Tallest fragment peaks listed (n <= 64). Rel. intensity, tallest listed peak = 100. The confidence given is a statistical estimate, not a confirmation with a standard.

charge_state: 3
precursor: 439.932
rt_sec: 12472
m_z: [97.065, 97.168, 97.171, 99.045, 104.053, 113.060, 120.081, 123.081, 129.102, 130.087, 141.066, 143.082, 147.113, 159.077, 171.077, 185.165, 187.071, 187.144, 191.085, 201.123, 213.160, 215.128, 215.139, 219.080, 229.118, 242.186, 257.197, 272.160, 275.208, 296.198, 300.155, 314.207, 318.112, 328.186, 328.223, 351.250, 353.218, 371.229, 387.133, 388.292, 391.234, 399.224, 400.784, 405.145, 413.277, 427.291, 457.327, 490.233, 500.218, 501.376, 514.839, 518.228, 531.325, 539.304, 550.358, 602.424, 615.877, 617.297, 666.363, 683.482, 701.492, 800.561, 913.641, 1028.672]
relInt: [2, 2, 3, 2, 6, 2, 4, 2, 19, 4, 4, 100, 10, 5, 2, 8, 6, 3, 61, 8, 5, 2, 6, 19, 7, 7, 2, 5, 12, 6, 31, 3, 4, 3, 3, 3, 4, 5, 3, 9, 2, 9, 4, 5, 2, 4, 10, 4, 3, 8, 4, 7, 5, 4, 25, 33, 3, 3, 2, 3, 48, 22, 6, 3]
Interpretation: SMADLVVTLLKK
Confidence in the match: firm
Chemical formula: C59H108N14O17S | Intensity explained: 75% | Bonds covered: 11 of 11 | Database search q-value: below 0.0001 | Source protein: Unconventional myosin ID (Myo31DF, Q23978) | Location: 566-577 | Species: Drosophila melanogaster | Neutral mass: 1316.774 Da | Residues the ladder does not order: none
Peak labels: 104.053 is immonium M | 129.102 is y1-H2O | 130.087 is y1-NH3 | 147.113 is y1 | 159.077 is AD-CO internal | 185.165 is LV-CO internal | 187.071 is AD internal | 187.144 is TL-CO internal | 191.085 is a2 | 201.123 is VT internal | 213.160 is LV internal | 215.139 is TL internal | 219.080 is b2 | 229.118 is DL internal | 242.186 is LK internal | 257.197 is y2-H2O | 275.208 is y2 | 296.198 is VTL-H2O internal | 300.155 is ADL internal | 314.207 is VTL internal | 318.112 is MAD internal | 328.186 is DLV internal | 328.223 is TLL internal | 351.250 is y6^2+ | 387.133 is b4-H2O | 388.292 is y3 | 399.224 is ADLV internal | 400.784 is y7^2+ | 405.145 is b4 | 413.277 is LVVT internal | 427.291 is VTLL internal | 457.327 is y8^2+ | 490.233 is a5 | 500.218 is b5-H2O | 501.376 is y4 | 514.839 is y9^2+ | 518.228 is b5 | 550.358 is y10^2+ | 602.424 is y5 | 615.877 is y11^2+ | 617.297 is b6 | 683.482 is y6-H2O | 701.492 is y6 | 800.561 is y7 | 913.641 is y8 | 1028.672 is y9

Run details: The biological source of the sample is Drosophila melanogaster. Experimental condition: strain: S2R+; material: cells; genotype: control knockdown (lacZ dsRNA). The peptides result from digestion with trypsin. Acquisition details: instrument Q Exactive Plus, fragmentation HCD.